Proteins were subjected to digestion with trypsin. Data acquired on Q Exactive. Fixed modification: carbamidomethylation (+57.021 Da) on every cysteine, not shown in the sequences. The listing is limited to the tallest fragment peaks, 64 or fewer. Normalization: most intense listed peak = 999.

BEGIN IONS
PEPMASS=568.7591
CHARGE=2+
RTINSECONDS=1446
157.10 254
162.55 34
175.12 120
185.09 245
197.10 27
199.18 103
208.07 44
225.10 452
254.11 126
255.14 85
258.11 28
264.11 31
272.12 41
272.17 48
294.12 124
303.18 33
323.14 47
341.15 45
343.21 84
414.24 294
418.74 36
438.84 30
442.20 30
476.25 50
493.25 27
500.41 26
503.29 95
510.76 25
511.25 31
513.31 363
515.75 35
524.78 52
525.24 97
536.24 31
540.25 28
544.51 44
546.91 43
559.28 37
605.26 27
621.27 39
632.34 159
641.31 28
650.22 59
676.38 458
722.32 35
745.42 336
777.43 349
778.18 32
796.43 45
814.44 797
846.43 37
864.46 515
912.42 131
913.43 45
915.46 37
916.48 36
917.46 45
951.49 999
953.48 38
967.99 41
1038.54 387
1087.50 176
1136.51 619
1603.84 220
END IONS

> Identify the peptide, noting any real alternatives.
SHS[Phospho]LESLQR
How sure: 0.99

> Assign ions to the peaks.
175.12	y1+
303.18	y2+
503.29	y4+
632.34	y5+
745.42	y6+
912.42	y7+
525.24	y8++
225.10	b2+
814.44	y7-H3PO4+
476.25	y8-H3PO4++
294.12	b3-H3PO4+
536.24	b5-H3PO4+
197.10	a2+
1136.51	prec+
Likely also present: SPSSTYVAAPR, charge 2, m/z 568.29; its peaks: b2+ 185.09, b3+ 272.12, y2+ 272.17, y3+ 343.21, y4+ 414.24, y5+ 513.31, y6+ 676.38, y7+ 777.43, y8+ 864.46, y9+ 951.49